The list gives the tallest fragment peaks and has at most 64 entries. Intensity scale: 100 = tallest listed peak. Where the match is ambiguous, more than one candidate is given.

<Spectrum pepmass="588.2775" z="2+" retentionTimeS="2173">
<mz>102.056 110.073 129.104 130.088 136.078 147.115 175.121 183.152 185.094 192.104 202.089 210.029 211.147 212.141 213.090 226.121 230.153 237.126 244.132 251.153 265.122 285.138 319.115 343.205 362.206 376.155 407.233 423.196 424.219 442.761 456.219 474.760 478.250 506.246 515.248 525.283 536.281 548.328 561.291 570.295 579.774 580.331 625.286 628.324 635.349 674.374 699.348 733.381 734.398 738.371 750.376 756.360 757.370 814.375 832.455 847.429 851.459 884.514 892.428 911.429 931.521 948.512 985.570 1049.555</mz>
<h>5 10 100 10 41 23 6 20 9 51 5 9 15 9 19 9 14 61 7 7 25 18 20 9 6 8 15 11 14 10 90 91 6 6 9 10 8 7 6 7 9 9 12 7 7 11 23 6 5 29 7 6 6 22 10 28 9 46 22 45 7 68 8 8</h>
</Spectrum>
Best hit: YTPDYIM[Oxidation]EK - 99%
Modifications: oxidation on M7; Formula: C53H78N10O18S; Intensity explained: 43%; Bonds covered: 6 of 8; Neutral mass: 1174.540 Da; Stretches of unproven order: Y1-T2, M7-E8
Fragment assignments: 102.056 [Imm-E]; 129.104 [y1-H2O]; 130.088 [y1-NH3]; 136.078 [Imm-Y]; 147.115 [y1]; 237.126 [a2]; 265.122 [b2]; 376.155 [internal-PDY]; 423.196 [y3]; 424.219 [y7-CH4SO²⁺]; 456.219 [y7²⁺]; 536.281 [y4]; 635.349 [y5-CH4SO]; 699.348 [y5]; 750.376 [y6-CH4SO]; 814.375 [y6]; 847.429 [y7-CH4SO]; 911.429 [y7]

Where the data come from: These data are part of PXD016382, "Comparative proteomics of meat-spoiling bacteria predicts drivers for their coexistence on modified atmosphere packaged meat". Sample conditions: material: bacterial cells; medium: meat simulation medium; time: exponential growth phase. The sample was digested using trypsin. Fragmentation was carried out by HCD, with Q Exactive HF-X as the instrument.